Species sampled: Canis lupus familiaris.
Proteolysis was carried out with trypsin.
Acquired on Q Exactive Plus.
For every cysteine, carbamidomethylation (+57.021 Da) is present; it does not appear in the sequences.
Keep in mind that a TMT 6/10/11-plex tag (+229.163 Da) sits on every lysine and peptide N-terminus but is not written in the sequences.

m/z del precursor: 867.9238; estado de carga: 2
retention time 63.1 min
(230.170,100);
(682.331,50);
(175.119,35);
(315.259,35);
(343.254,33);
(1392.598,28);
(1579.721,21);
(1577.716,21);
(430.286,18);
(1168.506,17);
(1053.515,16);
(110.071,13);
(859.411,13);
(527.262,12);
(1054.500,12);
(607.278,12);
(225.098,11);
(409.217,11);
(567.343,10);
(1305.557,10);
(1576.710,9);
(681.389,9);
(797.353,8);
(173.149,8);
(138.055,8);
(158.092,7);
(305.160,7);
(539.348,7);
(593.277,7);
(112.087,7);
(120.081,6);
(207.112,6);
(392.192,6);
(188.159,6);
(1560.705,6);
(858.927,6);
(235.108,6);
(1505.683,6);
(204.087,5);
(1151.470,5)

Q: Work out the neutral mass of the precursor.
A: Result 1733.833 Da; calc: (m/z − 1.00728) × 2.

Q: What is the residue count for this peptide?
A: Residues: 12.

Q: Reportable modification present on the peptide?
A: None.

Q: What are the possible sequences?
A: ISHNQEDCISFR (confidence 0.99)

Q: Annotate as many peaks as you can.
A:
110.07 imm(H)
112.09 imm(R-NH3)
120.08 imm(F)
158.09 y1-NH3
175.12 y1
207.11 int SF-CO
225.10 int SH
230.17 whole tag
235.11 int SF
305.16 y2-NH3
315.26 a1
343.25 b1
392.19 y3-NH3
409.22 y3
430.29 b2
527.26 b7²⁺
539.35 a3
567.34 b3
607.28 b8²⁺
681.39 b4
682.33 y5
797.35 y6
858.93 precursor-H2O²⁺
859.41 precursor-NH3²⁺
1053.52 b7
1151.47 y9-NH3
1168.51 y9
1305.56 y10
1392.60 y11
1560.71 b11

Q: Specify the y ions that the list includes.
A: y1, y3, y5, y6, y9, y10 and y11.